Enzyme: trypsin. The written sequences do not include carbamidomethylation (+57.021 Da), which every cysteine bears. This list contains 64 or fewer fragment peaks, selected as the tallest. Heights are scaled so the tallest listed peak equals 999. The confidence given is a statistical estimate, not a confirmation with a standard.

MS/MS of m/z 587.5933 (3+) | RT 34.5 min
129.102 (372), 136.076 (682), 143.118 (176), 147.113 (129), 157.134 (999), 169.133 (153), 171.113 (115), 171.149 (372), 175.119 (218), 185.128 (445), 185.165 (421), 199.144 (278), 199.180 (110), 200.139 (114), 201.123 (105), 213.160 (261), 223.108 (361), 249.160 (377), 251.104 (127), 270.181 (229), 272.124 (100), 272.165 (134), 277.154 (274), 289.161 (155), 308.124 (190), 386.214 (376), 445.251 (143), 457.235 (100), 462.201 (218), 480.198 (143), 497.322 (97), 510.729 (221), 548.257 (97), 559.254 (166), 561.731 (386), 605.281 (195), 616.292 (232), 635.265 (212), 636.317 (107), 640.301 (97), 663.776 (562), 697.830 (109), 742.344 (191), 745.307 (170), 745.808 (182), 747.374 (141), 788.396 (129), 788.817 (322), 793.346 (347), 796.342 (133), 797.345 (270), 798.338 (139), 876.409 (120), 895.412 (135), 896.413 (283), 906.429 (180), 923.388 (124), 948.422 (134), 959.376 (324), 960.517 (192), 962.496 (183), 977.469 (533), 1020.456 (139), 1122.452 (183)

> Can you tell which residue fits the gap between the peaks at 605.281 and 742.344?
Spacing 137.063 -> histidine (H), residue mass 137.059.

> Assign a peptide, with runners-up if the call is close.
ALSYGFYGCHCGVGGR (confidence 0.99)

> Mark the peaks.
y1+ +R 175.119 | y3+ +GG 289.161 | y5+ +GV 445.251 | y6+ +C 605.281 | y7+ +H 742.344 | y9++ +GC 480.198 | y10+ +Y 1122.452 | y10++ 561.731 | y11++ +F 635.265 | y12++ +G 663.776 | y13++ +Y 745.307 | y14++ +S 788.817 | b2+ +AL 185.128 | a2+ 157.134 | int(SYG) 308.124 | immonium Y 136.076 | y13++ iso1 745.808

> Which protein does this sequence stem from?
Phospholipase A2, membrane associated (PLA2G2A, P14555, Homo sapiens), residues 38 to 53.

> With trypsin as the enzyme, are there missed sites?
It has none.

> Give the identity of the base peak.
The signal at m/z 157.134 is annotated a2+: the first 2 residues (AL), charge 1+, minus CO.